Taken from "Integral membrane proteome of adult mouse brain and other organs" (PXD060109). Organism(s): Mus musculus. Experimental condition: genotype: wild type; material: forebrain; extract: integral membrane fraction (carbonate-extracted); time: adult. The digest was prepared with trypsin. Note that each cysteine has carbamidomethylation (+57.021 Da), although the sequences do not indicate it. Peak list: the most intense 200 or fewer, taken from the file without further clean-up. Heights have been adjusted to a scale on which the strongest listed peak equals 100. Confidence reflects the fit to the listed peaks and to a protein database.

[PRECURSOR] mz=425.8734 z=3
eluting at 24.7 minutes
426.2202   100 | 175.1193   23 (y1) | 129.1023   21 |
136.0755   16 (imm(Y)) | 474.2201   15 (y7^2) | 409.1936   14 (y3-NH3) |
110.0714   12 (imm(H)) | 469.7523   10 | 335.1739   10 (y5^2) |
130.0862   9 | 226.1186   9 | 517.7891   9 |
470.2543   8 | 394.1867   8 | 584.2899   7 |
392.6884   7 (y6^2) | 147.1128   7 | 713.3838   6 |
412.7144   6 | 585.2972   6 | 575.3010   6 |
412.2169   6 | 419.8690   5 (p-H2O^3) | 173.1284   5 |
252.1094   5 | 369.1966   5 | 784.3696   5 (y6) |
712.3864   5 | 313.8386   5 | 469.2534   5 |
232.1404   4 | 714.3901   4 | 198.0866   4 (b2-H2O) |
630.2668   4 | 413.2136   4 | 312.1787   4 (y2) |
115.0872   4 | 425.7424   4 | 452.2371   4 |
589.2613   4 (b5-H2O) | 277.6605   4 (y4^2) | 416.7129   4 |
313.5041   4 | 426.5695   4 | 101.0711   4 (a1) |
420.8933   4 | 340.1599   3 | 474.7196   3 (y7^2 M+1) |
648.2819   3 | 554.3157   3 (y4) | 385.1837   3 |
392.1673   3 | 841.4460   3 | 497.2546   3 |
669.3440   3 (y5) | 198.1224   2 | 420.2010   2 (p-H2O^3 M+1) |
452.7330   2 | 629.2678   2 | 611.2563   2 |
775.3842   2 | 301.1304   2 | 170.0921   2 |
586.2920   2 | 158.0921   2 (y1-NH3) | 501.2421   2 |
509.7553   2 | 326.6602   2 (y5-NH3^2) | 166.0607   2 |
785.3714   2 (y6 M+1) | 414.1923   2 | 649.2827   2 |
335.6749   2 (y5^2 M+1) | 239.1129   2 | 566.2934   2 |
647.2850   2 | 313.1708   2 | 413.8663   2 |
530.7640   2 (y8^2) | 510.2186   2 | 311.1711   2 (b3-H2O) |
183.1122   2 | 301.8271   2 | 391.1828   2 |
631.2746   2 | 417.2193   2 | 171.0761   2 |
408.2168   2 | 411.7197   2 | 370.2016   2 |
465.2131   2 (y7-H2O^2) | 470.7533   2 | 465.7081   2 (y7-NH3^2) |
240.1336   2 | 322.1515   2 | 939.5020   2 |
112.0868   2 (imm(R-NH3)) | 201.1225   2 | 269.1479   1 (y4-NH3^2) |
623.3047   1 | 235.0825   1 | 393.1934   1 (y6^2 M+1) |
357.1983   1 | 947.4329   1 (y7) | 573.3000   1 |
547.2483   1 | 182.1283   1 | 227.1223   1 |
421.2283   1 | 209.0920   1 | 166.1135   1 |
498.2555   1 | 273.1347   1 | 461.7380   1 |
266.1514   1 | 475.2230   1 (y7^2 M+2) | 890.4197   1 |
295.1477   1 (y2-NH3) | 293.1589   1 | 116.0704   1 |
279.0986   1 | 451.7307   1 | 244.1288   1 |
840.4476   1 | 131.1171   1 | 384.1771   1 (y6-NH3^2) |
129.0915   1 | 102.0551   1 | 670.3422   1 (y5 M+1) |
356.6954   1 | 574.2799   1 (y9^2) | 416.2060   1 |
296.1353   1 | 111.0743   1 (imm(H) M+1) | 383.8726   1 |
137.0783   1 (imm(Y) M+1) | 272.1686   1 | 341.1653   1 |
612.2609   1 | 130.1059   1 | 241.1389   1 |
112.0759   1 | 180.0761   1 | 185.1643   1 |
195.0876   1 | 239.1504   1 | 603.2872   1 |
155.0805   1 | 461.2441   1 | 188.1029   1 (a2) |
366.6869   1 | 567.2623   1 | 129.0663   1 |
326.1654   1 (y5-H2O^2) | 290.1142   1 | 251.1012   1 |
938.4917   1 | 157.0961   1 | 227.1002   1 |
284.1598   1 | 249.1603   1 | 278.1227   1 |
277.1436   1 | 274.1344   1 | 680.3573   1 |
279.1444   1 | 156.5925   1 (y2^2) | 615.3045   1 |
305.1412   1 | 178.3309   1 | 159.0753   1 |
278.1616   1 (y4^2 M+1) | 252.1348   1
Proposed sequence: QSIYDDKNHR - 0.99
Modified residues: none
Calculated mass: 1274.6004 Da
Error: -1.6 ppm
Intensity explained: 28%
Cleavages seen: 8 of 9
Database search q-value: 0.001
Precursor neutral mass: 1274.598 Da
Cleavage: one end was not made by the enzyme
Order taken from the database: K7-N8